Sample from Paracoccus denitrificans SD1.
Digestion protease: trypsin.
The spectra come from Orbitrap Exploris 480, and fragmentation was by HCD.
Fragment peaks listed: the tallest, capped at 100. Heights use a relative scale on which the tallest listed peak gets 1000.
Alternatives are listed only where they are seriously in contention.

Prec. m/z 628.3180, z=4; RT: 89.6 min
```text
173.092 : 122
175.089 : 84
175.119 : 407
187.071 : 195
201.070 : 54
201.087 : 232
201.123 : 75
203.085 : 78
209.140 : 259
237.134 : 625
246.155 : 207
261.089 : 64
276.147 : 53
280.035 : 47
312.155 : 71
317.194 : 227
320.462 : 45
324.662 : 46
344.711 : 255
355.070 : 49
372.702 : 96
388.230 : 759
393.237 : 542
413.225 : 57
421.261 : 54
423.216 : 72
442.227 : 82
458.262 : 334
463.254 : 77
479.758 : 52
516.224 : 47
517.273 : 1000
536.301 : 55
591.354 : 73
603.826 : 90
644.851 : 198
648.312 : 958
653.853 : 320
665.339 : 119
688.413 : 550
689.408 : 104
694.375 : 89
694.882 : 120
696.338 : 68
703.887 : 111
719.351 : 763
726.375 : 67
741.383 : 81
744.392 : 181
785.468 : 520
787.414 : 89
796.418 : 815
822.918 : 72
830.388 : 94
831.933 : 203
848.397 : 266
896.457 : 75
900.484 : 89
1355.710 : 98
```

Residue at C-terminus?
Arginine (R)

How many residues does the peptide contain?
Peptide length = 23 residues.

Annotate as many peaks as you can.
* 175.119 = y1
* 246.155 = y2
* 317.194 = y3
* 388.230 = y4
* 517.273 = y5
* 648.312 = y6
* 324.662 = y6++
* 719.351 = y7
* 848.397 = y8
* 237.134 = b2
* 423.216 = b3
* 536.301 = b4
* 665.339 = b5
* 653.853 = b11++
* 796.418 = b14++
* 831.933 = b15++
* 896.457 = b16++
* 830.388 = y8-H2O
* 644.851 = b11-H2O++
* 694.375 = b12-H2O++
* 694.882 = b12-NH3++
* 787.414 = b14-H2O++
* 209.140 = a2
* 173.092 = int AE-CO
* 175.089 = int MA-CO
* 187.071 = int AD
* 201.087 = int AE
* 201.123 = int TV
* 203.085 = int MA
* 261.089 = int ME
* 413.225 = int PMAL

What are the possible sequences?
HVWLEKPMALTVADAEAMEAAAR
Est. probability: 99%

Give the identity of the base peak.
The peak at m/z 517.273 is y5: the last 5 residues (EAAAR), charge 1+.

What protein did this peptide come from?
Oxidoreductase domain protein (Pden_1680, A1B2N3), residues 101 to 123.

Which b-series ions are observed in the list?
b2, b3, b4, b5, b11, b14, b15 and b16.